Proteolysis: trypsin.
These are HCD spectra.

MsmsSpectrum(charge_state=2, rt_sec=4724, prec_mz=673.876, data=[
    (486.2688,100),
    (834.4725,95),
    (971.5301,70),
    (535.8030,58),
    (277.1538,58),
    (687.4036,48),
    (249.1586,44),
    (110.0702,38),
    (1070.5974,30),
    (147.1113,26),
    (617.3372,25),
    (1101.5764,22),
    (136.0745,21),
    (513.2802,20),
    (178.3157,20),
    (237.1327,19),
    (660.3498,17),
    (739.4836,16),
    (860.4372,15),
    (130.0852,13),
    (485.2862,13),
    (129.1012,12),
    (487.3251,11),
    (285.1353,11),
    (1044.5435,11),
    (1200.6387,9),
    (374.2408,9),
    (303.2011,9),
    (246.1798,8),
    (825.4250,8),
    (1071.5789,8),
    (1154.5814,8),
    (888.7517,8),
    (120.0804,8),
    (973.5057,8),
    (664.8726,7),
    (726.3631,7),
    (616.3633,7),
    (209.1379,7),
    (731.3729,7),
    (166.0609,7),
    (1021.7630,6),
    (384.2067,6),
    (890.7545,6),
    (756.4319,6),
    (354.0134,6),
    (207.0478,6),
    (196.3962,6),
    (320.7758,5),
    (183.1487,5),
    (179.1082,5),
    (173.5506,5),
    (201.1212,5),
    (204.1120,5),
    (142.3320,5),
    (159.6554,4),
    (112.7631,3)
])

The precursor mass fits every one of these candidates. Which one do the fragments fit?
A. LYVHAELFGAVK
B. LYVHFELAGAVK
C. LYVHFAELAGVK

Option C.

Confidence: 99%
Interpreted peaks:
* 147.1113 = y1
* 246.1798 = y2
* 303.2011 = y3
* 374.2408 = y4
* 487.3251 = y5
* 616.3633 = y6
* 687.4036 = y7
* 834.4725 = y8
* 971.5301 = y9
* 486.2688 = y9++
* 1070.5974 = y10
* 535.8030 = y10++
* 617.3372 = y11++
* 277.1538 = b2
* 513.2802 = b4
* 660.3498 = b5
* 860.4372 = b7
* 973.5057 = b8
* 1044.5435 = b9
* 1101.5764 = b10
* 1200.6387 = b11
* 129.1012 = y1-H2O
* 130.0852 = y1-NH3
* 249.1586 = a2
* 485.2862 = a4
* 664.8726 = parent-H2O++
* 209.1379 = internal VH-CO
* 237.1327 = internal VH
* 285.1353 = internal HF
* 110.0702 = immonium H
* 120.0804 = immonium F
* 136.0745 = immonium Y